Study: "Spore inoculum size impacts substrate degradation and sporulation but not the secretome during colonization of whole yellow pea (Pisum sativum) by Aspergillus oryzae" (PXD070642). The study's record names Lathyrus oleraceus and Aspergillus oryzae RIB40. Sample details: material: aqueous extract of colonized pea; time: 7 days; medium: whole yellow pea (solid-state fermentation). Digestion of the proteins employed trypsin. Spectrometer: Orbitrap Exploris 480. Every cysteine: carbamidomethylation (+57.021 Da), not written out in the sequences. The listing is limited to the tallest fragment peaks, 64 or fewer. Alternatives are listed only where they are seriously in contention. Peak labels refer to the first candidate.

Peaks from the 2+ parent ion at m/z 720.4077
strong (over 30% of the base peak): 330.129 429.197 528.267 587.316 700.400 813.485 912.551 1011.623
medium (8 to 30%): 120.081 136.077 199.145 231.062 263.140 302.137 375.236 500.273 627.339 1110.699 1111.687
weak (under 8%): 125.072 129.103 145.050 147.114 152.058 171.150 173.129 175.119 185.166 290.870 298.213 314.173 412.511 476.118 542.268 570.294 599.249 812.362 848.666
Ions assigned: [(175.12, "y1"), (375.24, "y3"), (587.32, "y5"), (700.40, "y6"), (813.49, "y7"), (912.55, "y8"), (1011.62, "y9"), (1110.70, "y10"), (231.06, "b2"), (330.13, "b3"), (429.20, "b4"), (528.27, "b5"), (627.34, "b6"), (570.29, "y5-17"), (302.14, "a3"), (500.27, "a5"), (171.15, "int. VV-28"), (199.15, "int. VV"), (298.21, "int. VVV"), (314.17, "int. DVV")]
Candidate peptides:
* DDVVVVILPDSIR (99%)
Molecular formula: C64H110N16O21
Calculated monoisotopic mass: 1438.8031 Da
Error: -1.6 ppm
Cleavages seen: 9 of 12
From protein: cystathionine beta-synthase (AO090011000931, Q2TZA8)
Residues: 307-319
Organism: Aspergillus oryzae
Observed mass: 1438.801 Da
Stretches of unproven order: P9-D10, S11-I12